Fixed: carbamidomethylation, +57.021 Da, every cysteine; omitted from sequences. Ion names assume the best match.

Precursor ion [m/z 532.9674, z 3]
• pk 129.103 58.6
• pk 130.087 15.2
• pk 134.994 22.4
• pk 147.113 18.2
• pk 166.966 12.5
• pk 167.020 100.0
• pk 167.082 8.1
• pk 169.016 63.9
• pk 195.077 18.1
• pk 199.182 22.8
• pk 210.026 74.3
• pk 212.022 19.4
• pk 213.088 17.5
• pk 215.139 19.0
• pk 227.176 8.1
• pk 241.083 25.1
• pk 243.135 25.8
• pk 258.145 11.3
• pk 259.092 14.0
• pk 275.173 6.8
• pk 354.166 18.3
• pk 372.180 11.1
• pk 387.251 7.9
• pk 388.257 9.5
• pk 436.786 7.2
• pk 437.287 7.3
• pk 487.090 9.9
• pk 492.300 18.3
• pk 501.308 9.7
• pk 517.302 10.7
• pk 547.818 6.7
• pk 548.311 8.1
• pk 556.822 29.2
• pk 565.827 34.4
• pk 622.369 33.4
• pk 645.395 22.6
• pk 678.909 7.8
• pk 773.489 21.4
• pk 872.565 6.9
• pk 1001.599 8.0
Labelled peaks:
mz,ion
147.113,y1+
275.173,y2+
388.257,y3+
517.302,y4+
645.395,y5+
773.489,y6+
387.251,y6++
872.565,y7+
436.786,y7++
1001.599,y8+
501.308,y8++
565.827,y9++
622.369,y10++
678.909,y11++
241.083,b2+
354.166,b3+
129.103,y1-H2O+
130.087,y1-NH3+
258.145,y2-NH3+
492.300,y8-H2O++
556.822,y9-H2O++
213.088,a2+
372.180,LEE internal
437.287,y7++ 13C
Proposed sequence: [Gln->pyro-Glu]-QELLEEVKKELQK, 0.99
Molecular formula: C71H121N17O24
Theoretical neutral mass: 1595.8770 Da
Error: +2.1 ppm
Intensity explained: 49%
Cleavages seen: 11 of 12
Organism: Homo sapiens
Precursor neutral mass: 1595.880 Da
Residues whose order the peaks leave open: Q1-E2

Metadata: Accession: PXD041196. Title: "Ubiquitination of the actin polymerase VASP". The sample was sourced from Homo sapiens. Recorded for this sample: strain: HEK293; material: immunoprecipitated Myc-VASP gel band; genotype: overexpression of Myc-tagged human VASP; treatment: MG-132; dose: 10 µM; time: 1 h; extract: Myc immunoprecipitation. Protease: trypsin. MS2 spectra: HCD, acquired on Q Exactive HF.